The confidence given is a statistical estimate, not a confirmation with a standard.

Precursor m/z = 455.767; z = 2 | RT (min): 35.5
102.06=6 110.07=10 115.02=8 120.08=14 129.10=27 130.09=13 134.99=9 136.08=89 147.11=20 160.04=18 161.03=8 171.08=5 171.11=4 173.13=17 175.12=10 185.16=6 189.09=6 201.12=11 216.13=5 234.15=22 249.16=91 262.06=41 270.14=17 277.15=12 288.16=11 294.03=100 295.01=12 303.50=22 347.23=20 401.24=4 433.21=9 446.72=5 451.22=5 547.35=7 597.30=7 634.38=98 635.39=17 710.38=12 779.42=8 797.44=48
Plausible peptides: {"IYSTVISK": "99%"}
Modifications: none; Elemental formula: C42H71N9O13; Theoretical neutral mass: 909.5171 Da; Share of listed intensity explained: 62%; Backbone bonds with an ion: 6 of 7
Assignments: 634.38 (y6) | 249.16 (a2) | 136.08 (imm Y) | 797.44 (y7) | 129.10 (y1-H2O) | 234.15 (y2) | 347.23 (y3) | 147.11 (y1) | 173.13 (internal-TV-CO) | 270.14 (internal-STV-H2O) | 130.09 (y1-NH3) | 277.15 (b2) | 288.16 (internal-STV) | 201.12 (internal-TV) | 547.35 (y5) | 189.09 (internal-ST) | 216.13 (y2-H2O) | 171.08 (internal-ST-H2O) | 451.22 (internal-YSTV) | 401.24 (internal-STVI)

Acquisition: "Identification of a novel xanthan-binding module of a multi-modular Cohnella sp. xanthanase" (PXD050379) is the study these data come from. Sample origin: Cohnella sp. Experimental condition: strain: 56 VKM B-36720; genome: JAZDQE000000000; material: culture supernatant (secretome); extract: in-gel tryptic digest. Digestion protease: trypsin. Instrument: Q Exactive HF; fragmentation: HCD.